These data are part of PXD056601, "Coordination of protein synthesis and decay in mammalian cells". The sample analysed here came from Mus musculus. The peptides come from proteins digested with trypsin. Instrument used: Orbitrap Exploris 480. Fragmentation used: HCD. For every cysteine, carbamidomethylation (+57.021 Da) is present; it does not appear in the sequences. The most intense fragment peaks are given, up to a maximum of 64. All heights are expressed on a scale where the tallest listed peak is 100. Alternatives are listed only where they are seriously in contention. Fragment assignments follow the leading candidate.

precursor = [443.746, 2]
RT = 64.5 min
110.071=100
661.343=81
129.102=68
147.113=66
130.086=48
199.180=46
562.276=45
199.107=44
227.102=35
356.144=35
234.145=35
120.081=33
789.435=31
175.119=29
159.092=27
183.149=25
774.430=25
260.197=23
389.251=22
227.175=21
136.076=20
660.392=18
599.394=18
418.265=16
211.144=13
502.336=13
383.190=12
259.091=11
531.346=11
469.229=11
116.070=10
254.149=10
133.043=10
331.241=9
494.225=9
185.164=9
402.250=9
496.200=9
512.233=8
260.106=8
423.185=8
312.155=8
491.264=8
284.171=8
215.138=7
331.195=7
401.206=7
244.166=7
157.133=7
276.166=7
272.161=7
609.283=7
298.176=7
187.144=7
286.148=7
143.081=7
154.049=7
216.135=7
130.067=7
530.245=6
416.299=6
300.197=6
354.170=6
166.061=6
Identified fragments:
147.113,y(1) +K
260.197,y(2) +I
418.265,y(4) +SA
531.346,y(5) +L
660.392,y(6) +E
789.435,y(7) +E
227.102,b(2) +PE
356.144,b(3) +E
469.229,b(4) +L
129.102,y(1)-18
130.086,y(1)-17
609.283,b(6)-18
199.107,a(2)
254.149,int. LSA-18
272.161,int. LSA
Peptide candidates:
#1 PEELSAIK [0.99]
Formula: C39H67N9O14 | From protein: Annexin A5 (Anxa5, P48036) | Observed mass: 885.477 Da | Residues whose order the peaks leave open: S5-A6